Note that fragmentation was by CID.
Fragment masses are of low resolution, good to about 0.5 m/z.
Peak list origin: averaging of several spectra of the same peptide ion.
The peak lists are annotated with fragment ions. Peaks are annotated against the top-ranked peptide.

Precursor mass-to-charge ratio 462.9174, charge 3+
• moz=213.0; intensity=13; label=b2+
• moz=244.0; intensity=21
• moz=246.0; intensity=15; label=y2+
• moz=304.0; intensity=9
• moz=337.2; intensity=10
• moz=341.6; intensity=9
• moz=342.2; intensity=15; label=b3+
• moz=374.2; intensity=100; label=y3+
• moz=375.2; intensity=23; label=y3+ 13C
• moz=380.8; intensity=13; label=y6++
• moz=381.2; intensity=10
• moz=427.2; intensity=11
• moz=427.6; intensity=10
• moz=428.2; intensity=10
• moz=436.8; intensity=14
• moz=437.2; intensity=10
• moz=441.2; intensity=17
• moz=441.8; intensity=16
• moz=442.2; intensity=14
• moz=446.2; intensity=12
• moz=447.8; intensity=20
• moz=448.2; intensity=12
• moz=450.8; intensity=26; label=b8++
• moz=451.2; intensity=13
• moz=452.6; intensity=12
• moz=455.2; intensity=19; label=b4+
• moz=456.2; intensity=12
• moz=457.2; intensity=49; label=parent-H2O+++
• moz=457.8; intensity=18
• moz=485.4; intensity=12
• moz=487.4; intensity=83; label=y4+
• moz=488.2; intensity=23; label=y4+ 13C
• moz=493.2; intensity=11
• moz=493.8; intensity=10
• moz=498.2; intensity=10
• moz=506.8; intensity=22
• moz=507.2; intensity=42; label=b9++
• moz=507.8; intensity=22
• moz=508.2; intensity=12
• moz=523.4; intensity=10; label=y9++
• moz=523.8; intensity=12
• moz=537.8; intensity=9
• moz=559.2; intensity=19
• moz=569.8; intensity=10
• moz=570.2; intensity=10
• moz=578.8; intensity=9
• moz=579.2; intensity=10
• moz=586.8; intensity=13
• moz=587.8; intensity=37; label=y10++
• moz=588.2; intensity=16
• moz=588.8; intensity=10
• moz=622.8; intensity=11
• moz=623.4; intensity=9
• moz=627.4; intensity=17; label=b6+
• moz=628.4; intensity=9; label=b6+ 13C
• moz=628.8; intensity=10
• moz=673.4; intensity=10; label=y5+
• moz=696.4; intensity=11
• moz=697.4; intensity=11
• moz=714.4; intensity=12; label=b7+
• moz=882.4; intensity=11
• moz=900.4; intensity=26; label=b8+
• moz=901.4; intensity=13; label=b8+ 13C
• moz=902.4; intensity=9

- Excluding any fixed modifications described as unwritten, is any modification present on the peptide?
  Nope.

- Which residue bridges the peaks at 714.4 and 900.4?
  With a residue mass of 186.1, tryptophan (W) matches the gap of 186.0.

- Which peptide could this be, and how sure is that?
  VLEIGDSWLQAR
Match probability: 99%

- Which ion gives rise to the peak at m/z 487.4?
  The m/z 487.4 peak is y4+, meaning the last 4 residues (LQAR), charge 1+.

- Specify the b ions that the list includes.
  b2, b3, b4, b6, b7, b8 and b9.

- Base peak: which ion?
  m/z 374.2 is y3+: the last 3 residues (QAR), charge 1+.

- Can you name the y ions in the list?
  y2, y3, y4, y5, y6, y9 and y10.